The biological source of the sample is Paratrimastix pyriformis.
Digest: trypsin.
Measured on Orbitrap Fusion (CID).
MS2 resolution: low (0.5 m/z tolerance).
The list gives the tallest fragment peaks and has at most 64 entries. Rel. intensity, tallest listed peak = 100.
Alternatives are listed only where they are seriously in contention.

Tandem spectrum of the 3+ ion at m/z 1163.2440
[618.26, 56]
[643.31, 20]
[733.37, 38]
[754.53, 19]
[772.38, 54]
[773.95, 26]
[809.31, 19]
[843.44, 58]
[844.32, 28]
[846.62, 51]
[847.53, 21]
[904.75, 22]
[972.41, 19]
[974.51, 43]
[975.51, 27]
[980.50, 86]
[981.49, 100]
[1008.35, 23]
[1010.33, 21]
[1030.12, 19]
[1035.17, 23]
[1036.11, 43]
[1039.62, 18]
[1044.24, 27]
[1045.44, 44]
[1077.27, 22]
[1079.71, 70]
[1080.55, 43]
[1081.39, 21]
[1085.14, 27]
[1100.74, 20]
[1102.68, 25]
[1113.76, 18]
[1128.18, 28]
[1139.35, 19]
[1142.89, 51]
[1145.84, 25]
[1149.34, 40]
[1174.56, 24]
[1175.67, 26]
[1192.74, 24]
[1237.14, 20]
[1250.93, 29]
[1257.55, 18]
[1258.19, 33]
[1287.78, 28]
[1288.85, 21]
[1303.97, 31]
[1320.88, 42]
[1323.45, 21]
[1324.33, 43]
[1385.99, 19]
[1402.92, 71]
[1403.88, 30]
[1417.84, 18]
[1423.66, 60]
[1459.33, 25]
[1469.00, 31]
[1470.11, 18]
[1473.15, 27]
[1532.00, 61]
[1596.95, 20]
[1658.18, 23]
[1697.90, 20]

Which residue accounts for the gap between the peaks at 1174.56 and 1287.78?
Between the peaks lies a gap of 113.22, matching leucine or isoleucine (L/I), for which the residue mass is 113.08.

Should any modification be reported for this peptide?
The answer is yes: a TMT 6/10/11-plex tag on the N-terminus, carbamidomethylation on C2 and carbamidomethylation on C12.

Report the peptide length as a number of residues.
It contains 27 residues.

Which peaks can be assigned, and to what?
980.50,y8
1402.92,b10
1079.71,y9
1423.66,b22++
843.44,y7
618.26,b3
772.38,y6
846.62,b5
1045.44,b7
1080.55,y9 13C
974.51,b6
1320.88,y11
733.37,b4
1403.88,b10 13C
844.32,y7 13C
1287.78,b9
1473.15,b23++
975.51,b6 13C
1175.67,y10-NH3
1174.56,b8
1192.74,y10
1323.45,b20++
847.53,b5 13C
1288.85,b9 13C
643.31,y5
754.53,y6-H2O
1257.55,y21++

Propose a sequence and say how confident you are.
  [TMT6plex]-IC[Carbamidomethyl]DDIQAELDQC[Carbamidomethyl]TTQFQLVHAEVQQLR, probability 99%

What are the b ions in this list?
b3, b4, b5, b6, b7, b8, b9, b10, b20, b22 and b23.